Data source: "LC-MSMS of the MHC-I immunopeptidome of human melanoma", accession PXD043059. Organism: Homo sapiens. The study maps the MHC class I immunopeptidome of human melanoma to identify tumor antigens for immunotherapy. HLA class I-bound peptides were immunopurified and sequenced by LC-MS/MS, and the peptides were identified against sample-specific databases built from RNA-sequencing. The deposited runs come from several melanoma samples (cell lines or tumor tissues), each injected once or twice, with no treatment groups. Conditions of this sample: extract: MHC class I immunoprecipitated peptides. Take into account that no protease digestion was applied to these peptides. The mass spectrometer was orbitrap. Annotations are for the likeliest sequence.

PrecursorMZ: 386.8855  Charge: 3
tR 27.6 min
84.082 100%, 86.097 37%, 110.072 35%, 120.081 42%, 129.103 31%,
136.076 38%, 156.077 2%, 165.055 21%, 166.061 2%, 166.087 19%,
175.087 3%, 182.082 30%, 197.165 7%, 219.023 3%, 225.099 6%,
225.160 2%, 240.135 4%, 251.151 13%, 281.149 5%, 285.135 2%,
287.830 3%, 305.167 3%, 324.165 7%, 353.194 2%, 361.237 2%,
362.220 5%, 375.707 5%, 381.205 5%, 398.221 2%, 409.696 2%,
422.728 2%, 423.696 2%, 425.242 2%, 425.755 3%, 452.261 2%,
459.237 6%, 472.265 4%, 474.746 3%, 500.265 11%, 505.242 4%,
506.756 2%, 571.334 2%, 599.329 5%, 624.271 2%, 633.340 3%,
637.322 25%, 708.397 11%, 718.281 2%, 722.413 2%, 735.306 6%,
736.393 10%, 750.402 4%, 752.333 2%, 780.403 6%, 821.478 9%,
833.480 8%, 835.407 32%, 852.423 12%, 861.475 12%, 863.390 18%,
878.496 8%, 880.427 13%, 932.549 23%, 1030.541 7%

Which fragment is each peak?
84.08 = Imm-K-NH3; 86.10 = Imm-L/I; 110.07 = Imm-H; 120.08 = Imm-F; 136.08 = Imm-Y; 182.08 = y1; 225.16 = b2-NH3; 281.15 = y2; 324.17 = int(SHV); 353.19 = int(KSH); 361.24 = b3-H2O; 362.22 = b3-NH3; 381.21 = prec-NH3^3+; 398.22 = int(LHF); 452.26 = int(KSHV); 459.24 = y7^2+; 500.27 = int(HFKS); 505.24 = y4; 633.34 = y5; 780.40 = y6; 861.48 = b7-NH3; 878.50 = b7; 1030.54 = y8

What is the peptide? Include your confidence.
KLHFKSHVY [99%]